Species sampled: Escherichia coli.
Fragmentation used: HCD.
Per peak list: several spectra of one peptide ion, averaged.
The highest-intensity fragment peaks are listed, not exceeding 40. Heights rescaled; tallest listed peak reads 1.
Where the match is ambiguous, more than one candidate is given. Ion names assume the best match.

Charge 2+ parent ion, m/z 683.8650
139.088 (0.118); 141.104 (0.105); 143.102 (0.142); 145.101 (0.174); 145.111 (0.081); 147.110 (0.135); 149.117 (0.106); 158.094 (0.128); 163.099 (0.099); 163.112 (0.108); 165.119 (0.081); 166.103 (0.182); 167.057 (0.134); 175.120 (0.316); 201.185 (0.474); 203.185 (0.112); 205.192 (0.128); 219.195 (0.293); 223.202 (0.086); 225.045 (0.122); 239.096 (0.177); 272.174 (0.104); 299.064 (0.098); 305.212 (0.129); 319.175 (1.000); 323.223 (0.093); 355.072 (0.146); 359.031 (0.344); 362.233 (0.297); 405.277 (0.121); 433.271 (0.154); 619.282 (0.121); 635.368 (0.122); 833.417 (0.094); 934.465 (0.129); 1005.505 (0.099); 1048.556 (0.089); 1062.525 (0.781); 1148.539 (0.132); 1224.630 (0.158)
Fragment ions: 175.120 y1 +R, 319.175 y3 +GS, 619.282 y7, 833.417 y9 +TI, 934.465 y10 +T, 1005.505 y11 +A, 362.233 b1 +[+304.2054]-G, 433.271 b2 +A, 635.368 b4 +TT, 1048.556 b9, 158.094 y1-NH3, 405.277 a2, 305.212 tag ion
Top candidate: [+304.2054]-GATTIAGGDGSR (secure, 99%)
Modifications: an iTRAQ 8-plex tag on the N-terminus
Theoretical neutral mass: 1365.7155 Da
Share of listed intensity explained: 37%
Bonds covered: 7 of 11
Protein's organism: Escherichia coli